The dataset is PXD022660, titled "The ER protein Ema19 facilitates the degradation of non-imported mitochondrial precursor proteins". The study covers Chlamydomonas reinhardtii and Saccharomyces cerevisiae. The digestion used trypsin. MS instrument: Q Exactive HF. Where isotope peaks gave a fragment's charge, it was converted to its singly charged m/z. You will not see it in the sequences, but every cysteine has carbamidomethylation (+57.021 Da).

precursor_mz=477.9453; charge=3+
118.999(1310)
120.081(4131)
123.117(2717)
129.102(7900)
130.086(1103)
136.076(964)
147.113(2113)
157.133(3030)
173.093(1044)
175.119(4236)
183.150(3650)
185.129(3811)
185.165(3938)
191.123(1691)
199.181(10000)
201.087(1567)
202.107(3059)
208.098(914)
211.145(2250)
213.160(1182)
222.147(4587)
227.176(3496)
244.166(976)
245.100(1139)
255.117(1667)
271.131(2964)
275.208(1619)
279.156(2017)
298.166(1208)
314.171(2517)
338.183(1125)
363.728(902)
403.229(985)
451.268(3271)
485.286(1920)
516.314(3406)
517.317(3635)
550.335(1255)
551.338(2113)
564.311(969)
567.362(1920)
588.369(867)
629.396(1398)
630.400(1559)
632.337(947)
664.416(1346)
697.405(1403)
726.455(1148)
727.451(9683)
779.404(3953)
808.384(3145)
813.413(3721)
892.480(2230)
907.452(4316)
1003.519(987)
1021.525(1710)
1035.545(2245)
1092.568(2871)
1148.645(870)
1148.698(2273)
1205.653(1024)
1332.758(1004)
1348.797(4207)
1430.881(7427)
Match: LLIAELFQNDKK
Assignment confidence: confident
Bond coverage: 8 of 11
Order not fixed by the main ion series: Q8-D10
Labelled peaks: 120.081 immonium F, 129.102 y1-H2O, 130.086 y1-NH3, 147.113 y1, 199.181 a2, 227.176 b2, 275.208 y2, 314.171 internal-IAE, 632.337 y5, 779.404 y6, 892.480 y7, 1003.519 y8-H2O, 1021.525 y8, 1092.568 y9, 1205.653 y10